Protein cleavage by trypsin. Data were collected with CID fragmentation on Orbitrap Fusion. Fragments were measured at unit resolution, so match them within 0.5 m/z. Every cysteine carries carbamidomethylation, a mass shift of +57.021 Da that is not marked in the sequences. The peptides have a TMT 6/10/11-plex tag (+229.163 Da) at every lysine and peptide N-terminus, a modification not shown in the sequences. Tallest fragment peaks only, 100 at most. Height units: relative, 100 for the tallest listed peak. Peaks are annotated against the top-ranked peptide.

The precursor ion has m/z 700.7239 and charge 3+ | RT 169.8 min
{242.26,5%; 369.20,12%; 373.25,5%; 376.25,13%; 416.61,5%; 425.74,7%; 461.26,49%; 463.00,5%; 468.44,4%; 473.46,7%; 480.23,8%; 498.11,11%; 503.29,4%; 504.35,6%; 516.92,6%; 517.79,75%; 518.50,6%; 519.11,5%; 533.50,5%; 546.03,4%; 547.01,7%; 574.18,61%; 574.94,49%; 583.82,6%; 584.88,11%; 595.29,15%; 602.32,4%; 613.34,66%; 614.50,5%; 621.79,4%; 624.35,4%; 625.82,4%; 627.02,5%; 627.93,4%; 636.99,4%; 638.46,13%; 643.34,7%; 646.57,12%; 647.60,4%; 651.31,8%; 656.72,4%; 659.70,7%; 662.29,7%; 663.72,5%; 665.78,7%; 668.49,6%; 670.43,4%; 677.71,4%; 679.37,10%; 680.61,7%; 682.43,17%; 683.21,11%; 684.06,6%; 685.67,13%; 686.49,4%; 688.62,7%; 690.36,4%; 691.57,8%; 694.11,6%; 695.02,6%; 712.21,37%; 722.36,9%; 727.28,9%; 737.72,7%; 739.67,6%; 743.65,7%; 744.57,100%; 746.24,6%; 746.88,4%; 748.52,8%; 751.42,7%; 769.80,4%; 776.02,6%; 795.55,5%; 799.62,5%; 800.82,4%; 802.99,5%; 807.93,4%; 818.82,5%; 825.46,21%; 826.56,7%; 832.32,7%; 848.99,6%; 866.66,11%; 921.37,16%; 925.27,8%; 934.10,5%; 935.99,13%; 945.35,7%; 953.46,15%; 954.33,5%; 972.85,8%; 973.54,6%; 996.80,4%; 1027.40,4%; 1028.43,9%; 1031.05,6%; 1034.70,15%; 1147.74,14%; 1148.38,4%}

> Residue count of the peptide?
17 residues.

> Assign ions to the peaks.
- y3, 369.20
- b7^2, 461.26
- y4, 498.11
- b3, 503.29
- b8^2, 517.79
- b9^2, 574.18
- y5-18, 595.29
- y5, 613.34
- y5+i, 614.50
- b10^2, 638.46
- y12^2, 682.43
- y6, 712.21
- b12^2, 744.57
- y7, 825.46
- y7+i, 826.56
- b14^2, 866.66
- b7, 921.37
- y8, 953.46
- y8+i, 954.33
- b8, 1034.70
- b9, 1147.74

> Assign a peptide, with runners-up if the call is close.
TATFSIALLQLVDENVH
Assignment confidence: 99%

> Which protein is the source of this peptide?
RNA helicase (PAPYR_2619, A0ABQ8UPS0), residues 85 to 101.

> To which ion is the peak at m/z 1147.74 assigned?
The annotation at m/z 1147.74 is b9, which stands for the first 9 residues (TATFSIALL), charge 1+.

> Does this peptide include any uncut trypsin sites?
No, none.

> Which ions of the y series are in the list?
y3, y4, y5, y6, y7, y8 and y12.